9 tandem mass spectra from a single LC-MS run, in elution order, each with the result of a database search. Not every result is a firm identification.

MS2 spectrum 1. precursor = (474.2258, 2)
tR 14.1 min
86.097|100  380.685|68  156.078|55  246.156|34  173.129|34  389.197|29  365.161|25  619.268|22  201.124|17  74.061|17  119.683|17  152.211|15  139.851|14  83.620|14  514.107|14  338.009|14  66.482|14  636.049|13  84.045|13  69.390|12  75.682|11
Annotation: 84.045 E-H2O immonium, 86.097 L/I immonium, 173.129 a2, 201.124 b2, 246.156 y2, 365.161 y6-H2O 2+, 619.268 y5
Likeliest peptide: LSQEEDAR (low, 55%)

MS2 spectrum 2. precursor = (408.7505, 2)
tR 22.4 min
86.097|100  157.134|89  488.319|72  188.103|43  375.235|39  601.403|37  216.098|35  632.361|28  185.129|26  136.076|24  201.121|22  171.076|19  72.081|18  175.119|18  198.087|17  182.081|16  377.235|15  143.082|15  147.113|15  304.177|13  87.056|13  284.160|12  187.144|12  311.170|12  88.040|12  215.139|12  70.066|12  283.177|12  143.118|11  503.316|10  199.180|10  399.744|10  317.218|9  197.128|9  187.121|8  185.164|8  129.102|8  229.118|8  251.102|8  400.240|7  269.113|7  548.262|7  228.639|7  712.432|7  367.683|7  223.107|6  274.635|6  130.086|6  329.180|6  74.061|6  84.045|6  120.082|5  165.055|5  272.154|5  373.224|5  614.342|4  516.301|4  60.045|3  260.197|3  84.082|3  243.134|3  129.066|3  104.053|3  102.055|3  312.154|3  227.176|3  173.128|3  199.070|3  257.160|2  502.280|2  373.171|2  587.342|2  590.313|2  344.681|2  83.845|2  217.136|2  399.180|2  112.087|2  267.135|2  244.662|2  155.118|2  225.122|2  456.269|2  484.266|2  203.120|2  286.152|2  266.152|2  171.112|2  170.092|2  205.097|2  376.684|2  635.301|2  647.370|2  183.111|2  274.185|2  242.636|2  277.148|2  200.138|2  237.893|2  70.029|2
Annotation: 72.081 V immonium, 74.061 T immonium, 86.097 L/I immonium, 87.056 a1, 112.087 R-NH3 immonium, 173.128 internal TV-CO, 175.119 y1, 183.111 internal TV-H2O, 187.144 internal TI-CO, 188.103 a2, 197.128 internal TI-H2O, 198.087 b2-H2O, 199.070 b2-NH3, 199.180 internal II-CO, 201.121 internal TV, 215.139 internal TI, 216.098 b2, 227.176 internal II, 244.662 y4 2+, 257.160 y2-NH3, 274.185 y2, 311.170 b3-H2O, 312.154 b3-NH3, 329.180 b3, 375.235 y3, 399.744 prec-H2O 2+, 400.240 prec-NH3 2+, 488.319 y4, 601.403 y5
Likeliest peptide: NTIITVR (moderate, 70%)

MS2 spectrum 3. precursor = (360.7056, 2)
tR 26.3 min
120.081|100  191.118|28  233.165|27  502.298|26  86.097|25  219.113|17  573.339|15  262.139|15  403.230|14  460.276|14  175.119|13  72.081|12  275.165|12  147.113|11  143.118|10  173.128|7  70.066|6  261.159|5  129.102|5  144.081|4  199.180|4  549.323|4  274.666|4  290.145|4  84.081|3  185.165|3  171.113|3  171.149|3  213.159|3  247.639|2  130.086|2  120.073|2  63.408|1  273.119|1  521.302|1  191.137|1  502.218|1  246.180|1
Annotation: 84.081 K-NH3 immonium, 86.097 L/I immonium, 120.081 F immonium, 129.102 y1-H2O, 130.086 y1-NH3, 147.113 y1, 191.118 a2, 219.113 b2, 403.230 b4, 502.298 y5
Likeliest peptide: AFAINGK (low, 45%); LGFAANK (very low, 15%)
Different peptides fit this precursor.

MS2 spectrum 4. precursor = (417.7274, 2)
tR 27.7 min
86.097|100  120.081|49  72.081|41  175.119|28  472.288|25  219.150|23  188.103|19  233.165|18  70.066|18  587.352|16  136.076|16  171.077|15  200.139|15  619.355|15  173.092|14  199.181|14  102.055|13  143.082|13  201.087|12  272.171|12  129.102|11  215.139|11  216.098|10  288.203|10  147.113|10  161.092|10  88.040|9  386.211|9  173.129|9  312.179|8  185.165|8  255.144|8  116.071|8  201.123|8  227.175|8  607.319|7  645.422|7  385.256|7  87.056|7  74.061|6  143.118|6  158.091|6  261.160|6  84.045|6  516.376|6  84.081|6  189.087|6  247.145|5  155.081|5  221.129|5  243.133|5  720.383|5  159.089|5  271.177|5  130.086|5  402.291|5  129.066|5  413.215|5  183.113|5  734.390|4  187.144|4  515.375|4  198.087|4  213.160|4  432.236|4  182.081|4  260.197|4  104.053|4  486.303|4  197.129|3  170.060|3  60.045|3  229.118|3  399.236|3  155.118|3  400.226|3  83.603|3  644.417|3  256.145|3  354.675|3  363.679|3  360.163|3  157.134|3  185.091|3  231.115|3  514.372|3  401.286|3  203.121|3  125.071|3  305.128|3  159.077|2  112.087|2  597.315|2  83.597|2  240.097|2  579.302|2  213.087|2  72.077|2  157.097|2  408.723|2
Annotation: 60.045 S immonium, 70.066 P immonium, 74.061 T immonium, 86.097 L/I immonium, 87.056 a1, 112.087 R-NH3 immonium, 120.081 F immonium, 158.091 y1-NH3, 175.119 y1, 188.103 a2, 198.087 b2-H2O, 216.098 b2, 255.144 y2-NH3, 272.171 y2, 385.256 y3, 408.723 prec-H2O 2+, 472.288 y4, 619.355 y5
Likeliest peptide: NTFSLPR (moderate, 75%)

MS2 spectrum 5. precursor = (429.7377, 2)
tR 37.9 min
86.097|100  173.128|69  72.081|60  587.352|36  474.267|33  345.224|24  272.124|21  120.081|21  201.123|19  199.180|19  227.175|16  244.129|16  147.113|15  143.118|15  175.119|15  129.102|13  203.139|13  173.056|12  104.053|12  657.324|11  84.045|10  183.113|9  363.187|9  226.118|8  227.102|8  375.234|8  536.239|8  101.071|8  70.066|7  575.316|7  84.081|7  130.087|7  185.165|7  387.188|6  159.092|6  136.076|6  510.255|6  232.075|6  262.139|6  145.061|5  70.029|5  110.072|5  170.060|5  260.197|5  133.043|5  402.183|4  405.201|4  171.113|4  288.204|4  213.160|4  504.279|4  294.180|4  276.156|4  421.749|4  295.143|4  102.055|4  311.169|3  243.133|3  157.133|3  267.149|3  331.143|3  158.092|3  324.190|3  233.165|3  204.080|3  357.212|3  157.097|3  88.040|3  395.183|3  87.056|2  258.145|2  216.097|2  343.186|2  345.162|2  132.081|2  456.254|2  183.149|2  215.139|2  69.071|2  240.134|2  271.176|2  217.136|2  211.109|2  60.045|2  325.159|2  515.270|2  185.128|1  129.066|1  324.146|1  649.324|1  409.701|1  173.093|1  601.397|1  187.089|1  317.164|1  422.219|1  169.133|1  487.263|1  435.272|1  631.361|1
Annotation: nothing assigned
Likeliest peptide: unidentified

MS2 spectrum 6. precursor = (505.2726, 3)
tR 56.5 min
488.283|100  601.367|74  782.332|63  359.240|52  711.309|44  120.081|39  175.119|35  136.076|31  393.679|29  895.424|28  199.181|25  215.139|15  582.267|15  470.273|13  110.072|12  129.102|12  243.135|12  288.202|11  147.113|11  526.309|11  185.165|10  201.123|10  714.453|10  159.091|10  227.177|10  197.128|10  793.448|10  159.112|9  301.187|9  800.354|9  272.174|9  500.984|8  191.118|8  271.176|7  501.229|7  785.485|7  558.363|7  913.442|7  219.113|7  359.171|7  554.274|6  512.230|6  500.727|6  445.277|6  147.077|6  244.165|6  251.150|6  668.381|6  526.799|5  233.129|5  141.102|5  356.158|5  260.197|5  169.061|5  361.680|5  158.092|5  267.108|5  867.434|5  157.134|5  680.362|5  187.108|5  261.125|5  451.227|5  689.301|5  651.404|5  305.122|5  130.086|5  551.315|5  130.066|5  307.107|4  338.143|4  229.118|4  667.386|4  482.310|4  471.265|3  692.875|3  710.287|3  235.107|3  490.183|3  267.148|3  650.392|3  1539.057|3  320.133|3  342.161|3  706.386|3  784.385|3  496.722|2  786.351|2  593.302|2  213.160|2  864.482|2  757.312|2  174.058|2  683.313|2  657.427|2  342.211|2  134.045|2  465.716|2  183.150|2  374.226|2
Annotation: 129.102 y1-H2O, 130.086 y1-NH3, 147.113 y1, 244.165 y4 2+, 301.187 y5 2+, 501.229 b4, 601.367 y5, 692.875 y12 2+, 714.453 y6, 782.332 b7-H2O, 800.354 b7, 895.424 b8-H2O, 913.442 b8
Likeliest peptide: ENEKNGQLNVLQK (low, 40%)

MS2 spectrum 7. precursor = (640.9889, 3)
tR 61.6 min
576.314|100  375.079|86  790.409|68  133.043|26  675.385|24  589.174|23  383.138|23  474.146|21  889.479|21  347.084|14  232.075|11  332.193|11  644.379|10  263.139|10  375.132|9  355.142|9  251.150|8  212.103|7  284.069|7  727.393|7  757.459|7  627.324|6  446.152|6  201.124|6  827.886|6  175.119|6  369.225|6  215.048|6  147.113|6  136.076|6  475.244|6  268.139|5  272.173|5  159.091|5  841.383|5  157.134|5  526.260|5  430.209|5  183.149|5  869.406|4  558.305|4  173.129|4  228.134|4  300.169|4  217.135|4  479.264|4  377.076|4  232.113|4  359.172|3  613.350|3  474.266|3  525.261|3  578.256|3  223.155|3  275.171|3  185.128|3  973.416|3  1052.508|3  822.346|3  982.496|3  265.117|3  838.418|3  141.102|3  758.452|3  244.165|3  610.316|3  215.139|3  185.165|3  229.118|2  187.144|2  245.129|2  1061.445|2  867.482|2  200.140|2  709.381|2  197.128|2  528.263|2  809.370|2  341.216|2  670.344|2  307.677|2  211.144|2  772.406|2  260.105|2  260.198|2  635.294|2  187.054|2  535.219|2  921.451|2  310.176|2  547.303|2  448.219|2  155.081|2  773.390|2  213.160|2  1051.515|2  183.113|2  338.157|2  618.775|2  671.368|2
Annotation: nothing assigned
Likeliest peptide: none found
Seems to contain ions of: C[Carbamidomethyl]AC[Carbamidomethyl]VDVPFGGAK, 2+, precursor 640.79. Ions: 147.113 y1, 232.075 b2, 275.171 y3, 332.193 y4, 479.264 y5, 576.314 y6, 675.385 y7, 790.409 y8, 889.479 y9

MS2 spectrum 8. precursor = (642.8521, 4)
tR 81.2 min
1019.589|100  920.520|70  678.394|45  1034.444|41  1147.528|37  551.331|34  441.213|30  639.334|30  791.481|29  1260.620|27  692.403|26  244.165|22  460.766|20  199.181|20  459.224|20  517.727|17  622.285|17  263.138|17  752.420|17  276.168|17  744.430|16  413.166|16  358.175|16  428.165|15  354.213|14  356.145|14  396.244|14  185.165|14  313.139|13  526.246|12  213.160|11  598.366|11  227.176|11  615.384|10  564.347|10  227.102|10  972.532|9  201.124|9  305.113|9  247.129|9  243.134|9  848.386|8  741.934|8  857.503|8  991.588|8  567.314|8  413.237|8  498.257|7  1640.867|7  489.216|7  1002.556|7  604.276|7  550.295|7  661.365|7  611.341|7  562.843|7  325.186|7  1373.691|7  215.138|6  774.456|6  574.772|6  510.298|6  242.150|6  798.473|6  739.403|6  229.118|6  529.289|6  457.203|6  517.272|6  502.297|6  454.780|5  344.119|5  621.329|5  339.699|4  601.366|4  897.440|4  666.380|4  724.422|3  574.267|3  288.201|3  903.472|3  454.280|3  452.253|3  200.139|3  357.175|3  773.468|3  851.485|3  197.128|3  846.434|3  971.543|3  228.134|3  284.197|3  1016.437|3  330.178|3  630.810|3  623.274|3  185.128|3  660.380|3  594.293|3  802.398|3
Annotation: nothing assigned
Likeliest peptide: not identified

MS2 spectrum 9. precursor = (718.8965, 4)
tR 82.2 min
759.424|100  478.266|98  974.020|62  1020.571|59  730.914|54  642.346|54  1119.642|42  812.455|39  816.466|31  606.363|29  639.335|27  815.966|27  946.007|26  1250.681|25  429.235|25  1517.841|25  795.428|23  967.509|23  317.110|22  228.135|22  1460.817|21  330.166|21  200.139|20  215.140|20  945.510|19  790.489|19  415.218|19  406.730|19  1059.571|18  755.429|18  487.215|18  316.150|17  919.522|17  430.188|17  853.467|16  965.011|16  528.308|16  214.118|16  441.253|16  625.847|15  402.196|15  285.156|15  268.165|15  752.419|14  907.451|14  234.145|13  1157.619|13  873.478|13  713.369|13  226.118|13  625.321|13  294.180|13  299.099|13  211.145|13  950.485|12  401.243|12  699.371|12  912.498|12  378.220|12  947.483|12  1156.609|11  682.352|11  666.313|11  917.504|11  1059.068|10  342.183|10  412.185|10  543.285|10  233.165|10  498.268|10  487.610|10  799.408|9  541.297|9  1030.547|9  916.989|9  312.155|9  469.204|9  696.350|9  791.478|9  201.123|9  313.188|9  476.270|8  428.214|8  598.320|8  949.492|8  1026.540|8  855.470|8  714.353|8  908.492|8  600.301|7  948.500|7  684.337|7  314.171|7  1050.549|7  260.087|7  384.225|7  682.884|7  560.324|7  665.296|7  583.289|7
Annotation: nothing assigned
Likeliest peptide: unassigned

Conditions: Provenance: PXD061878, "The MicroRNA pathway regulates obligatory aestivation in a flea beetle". This one is from Psylliodes chrysocephalus. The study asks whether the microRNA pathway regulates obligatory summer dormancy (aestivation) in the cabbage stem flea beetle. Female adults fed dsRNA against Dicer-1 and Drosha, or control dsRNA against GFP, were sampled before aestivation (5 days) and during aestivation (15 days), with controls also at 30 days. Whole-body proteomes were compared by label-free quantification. Whole bodies of four females pooled, urea/thiourea extraction, chloroform/methanol precipitation, trypsin digestion in RapiGest, C18 StageTip cleanup; nano-LC reversed phase on Q Exactive HF, data-dependent top-10 HCD, label-free quantification in MaxQuant. Sample conditions: material: whole body, adult females (pool of 4). Proteolysis was carried out with trypsin. Fragmentation was done with HCD.